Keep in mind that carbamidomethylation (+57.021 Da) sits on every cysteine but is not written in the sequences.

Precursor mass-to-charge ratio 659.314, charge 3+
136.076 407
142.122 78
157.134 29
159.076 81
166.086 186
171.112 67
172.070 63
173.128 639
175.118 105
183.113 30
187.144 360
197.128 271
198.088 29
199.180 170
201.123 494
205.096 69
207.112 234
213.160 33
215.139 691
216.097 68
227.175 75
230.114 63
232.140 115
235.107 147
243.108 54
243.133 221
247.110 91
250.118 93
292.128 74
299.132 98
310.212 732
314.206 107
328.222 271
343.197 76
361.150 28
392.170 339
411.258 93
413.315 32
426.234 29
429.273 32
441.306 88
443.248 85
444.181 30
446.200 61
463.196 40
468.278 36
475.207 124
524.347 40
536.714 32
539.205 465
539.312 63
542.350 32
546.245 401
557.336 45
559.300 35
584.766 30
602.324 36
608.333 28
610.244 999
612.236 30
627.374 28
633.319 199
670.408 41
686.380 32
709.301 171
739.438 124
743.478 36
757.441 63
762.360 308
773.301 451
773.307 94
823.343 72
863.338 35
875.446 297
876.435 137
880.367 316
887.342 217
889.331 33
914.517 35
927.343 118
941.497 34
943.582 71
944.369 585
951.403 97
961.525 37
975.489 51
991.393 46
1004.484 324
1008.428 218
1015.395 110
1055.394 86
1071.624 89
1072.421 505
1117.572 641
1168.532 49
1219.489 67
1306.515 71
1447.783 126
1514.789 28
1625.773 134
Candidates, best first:
1. ITIITGASFGAGNYAM(+15.99)CGR 99%
Chemical formula: C84H134N24O27S2 | Calculated mass: 1974.9292 Da | Matched intensity: 62% | Bond coverage: 16 of 18 | Stretches of unproven order: I1-T2, G6-A7
Peaks accounted for:
* 136.076 = Imm-Y
* 159.076 = internal TG
* 172.070 = internal GN
* 175.118 = y1
* 187.144 = a2
* 197.128 = b2-H2O
* 198.088 = internal GAS-H2O
* 199.180 = internal II-CO
* 205.096 = internal FG
* 207.112 = internal SF-CO
* 215.139 = b2
* 216.097 = internal GAS
* 227.175 = internal II
* 230.114 = internal TGA
* 232.140 = y2
* 235.107 = internal SF
* 243.108 = internal AGN
* 292.128 = internal SFG
* 310.212 = b3-H2O
* 328.222 = b3
* 343.197 = internal ITGA
* 392.170 = y3
* 441.306 = b4
* 444.181 = y7++
* 475.207 = y4-CH4SO
* 524.347 = b5-H2O
* 536.714 = y10++
* 539.205 = y4
* 542.350 = b5
* 546.245 = y5-CH4SO
* 610.244 = y5
* 670.408 = b7
* 709.301 = y6-CH4SO
* 739.438 = b8-H2O
* 757.441 = b8
* 773.307 = y6
* 823.343 = y7-CH4SO
* 880.367 = y8-CH4SO
* 887.342 = y7
* 927.343 = y8-NH3
* 944.369 = y8
* 951.403 = y9-CH4SO
* 961.525 = b10
* 1008.428 = y10-CH4SO
* 1015.395 = y9
* 1055.394 = y10-NH3
* 1072.421 = y10
* 1219.489 = y11
* 1306.515 = y12

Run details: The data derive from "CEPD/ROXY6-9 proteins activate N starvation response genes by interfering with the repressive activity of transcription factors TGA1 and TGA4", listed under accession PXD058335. Organism(s): Arabidopsis thaliana. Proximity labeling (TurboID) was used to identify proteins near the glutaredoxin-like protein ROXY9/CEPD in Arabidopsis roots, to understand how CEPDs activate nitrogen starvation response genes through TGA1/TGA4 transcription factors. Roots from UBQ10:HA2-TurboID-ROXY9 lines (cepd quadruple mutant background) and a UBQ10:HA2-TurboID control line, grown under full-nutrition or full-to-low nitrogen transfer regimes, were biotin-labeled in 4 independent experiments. Conditions of this sample: strain: Col-0; material: root; treatment: biotin 150 µM, 1 h; extract: streptavidin pull-down of biotinylated proteins. Enzymatic digestion was performed using trypsin. The experiment used Q Exactive HF as its mass spectrometer. Fragment m/z values are singly charged equivalents where a charge could be assigned, and as recorded otherwise.